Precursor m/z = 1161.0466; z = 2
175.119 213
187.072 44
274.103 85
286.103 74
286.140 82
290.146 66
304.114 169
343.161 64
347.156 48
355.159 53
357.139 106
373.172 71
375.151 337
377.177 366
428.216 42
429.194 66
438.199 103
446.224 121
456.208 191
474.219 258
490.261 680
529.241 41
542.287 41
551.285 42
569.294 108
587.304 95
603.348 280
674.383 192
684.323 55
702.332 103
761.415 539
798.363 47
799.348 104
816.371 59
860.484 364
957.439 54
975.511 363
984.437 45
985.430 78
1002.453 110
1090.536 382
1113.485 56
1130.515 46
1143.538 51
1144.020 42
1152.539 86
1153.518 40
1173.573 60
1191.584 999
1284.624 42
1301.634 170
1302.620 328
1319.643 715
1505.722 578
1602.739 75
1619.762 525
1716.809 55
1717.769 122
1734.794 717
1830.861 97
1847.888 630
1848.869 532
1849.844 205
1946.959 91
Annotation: 1191.584 = y11; 1734.794 = y15; 1319.643 = y12; 490.261 = y4; 1847.888 = y16; 1505.722 = y13; 761.415 = y7; 1619.762 = y14; 1090.536 = y10; 377.177 = y3; 860.484 = y8; 975.511 = y9; 375.151 = b4; 1302.620 = y12-NH3; 603.348 = y5; 474.219 = b5; 175.119 = y1; 674.383 = y6; 456.208 = b5-H2O; 1301.634 = y12-H2O; 304.114 = b3; 1717.769 = y15-NH3; 446.224 = a5; 1002.453 = b9; 569.294 = b6-H2O; 357.139 = b4-H2O; 799.348 = b8-NH3; 702.332 = b7; 1830.861 = y16-NH3; 587.304 = b6; 1946.959 = y17; 1152.539 = precursor-NH3++; 274.103 = internal-SDA; 286.140 = internal-DAV; 985.430 = b9-NH3; 1602.739 = y14-NH3; 286.103 = b3-H2O; 373.172 = internal-SDAV; 290.146 = y2; 343.161 = internal-LDN; 1173.573 = y11-H2O; 816.371 = b8; 1113.485 = b10-NH3; 684.323 = b7-H2O; 347.156 = a4; 798.363 = b8-H2O; 1130.515 = b10; 984.437 = b9-H2O; 187.072 = internal-DA; 529.241 = internal-LDNW
Assignment: TSDAVLDNWQTDDVSAILSDR
Conf.: 0.99
Elemental formula: C97H153N27O39
Monoisotopic mass: 2320.0819 Da
Precursor error: -1.4 ppm
Intensity explained: 89%
Neutral mass: 2320.079 Da
Residues whose order the peaks leave open: T1-D3

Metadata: Sample origin: Segatella baroniae B14. Prevotella bryantii B14 was grown anaerobically with or without monensin (ethanol vehicle control) and sampled over 72 h for label-free proteomics. The design compares monensin-treated and control cultures across time points, with triplicate cultures. Sample conditions: strain: B14; material: cells; medium: M2-B. The proteins were cleaved with trypsin. For these measurements the instrument was Q Exactive HF and fragmentation was done by HCD.